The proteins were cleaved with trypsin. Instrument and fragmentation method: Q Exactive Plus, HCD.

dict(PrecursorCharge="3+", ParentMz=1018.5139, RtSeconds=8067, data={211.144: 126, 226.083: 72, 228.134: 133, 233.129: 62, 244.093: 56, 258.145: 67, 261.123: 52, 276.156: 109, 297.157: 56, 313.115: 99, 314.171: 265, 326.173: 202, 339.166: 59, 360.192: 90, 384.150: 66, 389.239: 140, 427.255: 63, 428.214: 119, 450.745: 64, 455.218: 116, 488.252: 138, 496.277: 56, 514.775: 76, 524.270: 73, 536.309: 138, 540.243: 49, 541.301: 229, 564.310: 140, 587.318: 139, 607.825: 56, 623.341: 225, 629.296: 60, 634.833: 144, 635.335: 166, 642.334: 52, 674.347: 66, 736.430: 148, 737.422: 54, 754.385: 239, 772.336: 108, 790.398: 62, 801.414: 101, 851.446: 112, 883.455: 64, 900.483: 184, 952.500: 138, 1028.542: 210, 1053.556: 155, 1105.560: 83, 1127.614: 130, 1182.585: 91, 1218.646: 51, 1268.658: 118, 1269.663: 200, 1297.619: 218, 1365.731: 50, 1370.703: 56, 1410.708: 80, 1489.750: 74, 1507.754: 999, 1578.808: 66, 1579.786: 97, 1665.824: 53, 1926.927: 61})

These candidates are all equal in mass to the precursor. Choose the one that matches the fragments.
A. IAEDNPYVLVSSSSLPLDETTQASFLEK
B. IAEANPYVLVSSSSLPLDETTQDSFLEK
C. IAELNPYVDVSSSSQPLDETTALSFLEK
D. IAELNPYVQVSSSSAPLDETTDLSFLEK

D. The b and y ion matches total 7 for A, 6 for B, 12 for C and 23 for D.

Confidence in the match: very high, 99%
Annotated peaks:
211.144 internal-PL
228.134 internal-LN
233.129 internal-PY-28
258.145 y(2)-18
261.123 internal-PY
276.156 y(2)
314.171 b(3)
326.173 internal-PLD
360.192 internal-PYV
389.239 y(3)
427.255 b(4)
428.214 internal-AELN
455.218 internal-PLDE
488.252 internal-LNPY
524.270 b(5)-17
536.309 y(4)
541.301 b(5)
587.318 internal-PYVQV
623.341 y(5)
736.430 y(6)
754.385 y(13)(2+)
801.414 b(7)
851.446 y(7)
883.455 b(8)-17
900.483 b(8)
952.500 y(8)
1028.542 b(9)
1053.556 y(9)
1127.614 b(10)
1182.585 y(10)
1297.619 y(11)
1410.708 y(12)
1489.750 y(13)-18
1507.754 y(13)
1578.808 y(14)
1665.824 y(15)
1926.927 y(18)